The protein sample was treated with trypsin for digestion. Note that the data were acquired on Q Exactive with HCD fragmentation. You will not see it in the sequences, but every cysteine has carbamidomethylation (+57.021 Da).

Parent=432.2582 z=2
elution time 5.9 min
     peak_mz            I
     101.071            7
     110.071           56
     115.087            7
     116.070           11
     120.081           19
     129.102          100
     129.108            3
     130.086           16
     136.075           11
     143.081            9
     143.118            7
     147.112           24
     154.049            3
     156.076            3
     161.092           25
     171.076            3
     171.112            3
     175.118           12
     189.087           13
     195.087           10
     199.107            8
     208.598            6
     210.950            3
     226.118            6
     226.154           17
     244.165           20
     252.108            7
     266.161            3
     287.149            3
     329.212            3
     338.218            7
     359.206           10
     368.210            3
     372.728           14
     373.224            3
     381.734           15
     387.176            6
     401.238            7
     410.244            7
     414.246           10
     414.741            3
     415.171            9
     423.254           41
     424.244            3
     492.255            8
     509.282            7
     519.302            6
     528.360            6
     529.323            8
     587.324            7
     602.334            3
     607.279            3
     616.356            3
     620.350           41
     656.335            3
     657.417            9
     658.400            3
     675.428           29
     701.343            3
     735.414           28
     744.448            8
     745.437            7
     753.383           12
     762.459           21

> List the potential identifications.
TSFRKPK
Conf.: 99%

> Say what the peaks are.
120.081 is imm(F), 129.102 is y1-H2O+, 130.086 is y1-NH3+, 147.112 is y1+, 161.092 is a2+, 171.076 is b2-H2O+, 189.087 is b2+, 226.154 is y2-H2O+, 244.165 is y2+, 338.218 is y5++, 359.206 is b6++, 372.728 is y6-H2O++, 373.224 is y6-NH3++, 381.734 is y6++, 423.254 is parent-H2O++, 492.255 is b4+, 519.302 is int SFRK, 528.360 is y4+, 529.323 is int FRKP, 602.334 is b5-H2O+, 620.350 is b5+, 658.400 is y5-NH3+, 675.428 is y5+, 744.448 is y6-H2O+, 745.437 is y6-NH3+, 762.459 is y6+

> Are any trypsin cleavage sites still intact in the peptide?
1 missed, following R4.

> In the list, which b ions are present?
b2, b4, b5 and b6.

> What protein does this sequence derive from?
A-kinase anchor protein 12 (AKAP12, Q02952), residues 311 to 317.

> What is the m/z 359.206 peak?
Peak at m/z 359.206, assigned b6++: the first 6 residues (TSFRKP), charge 2+.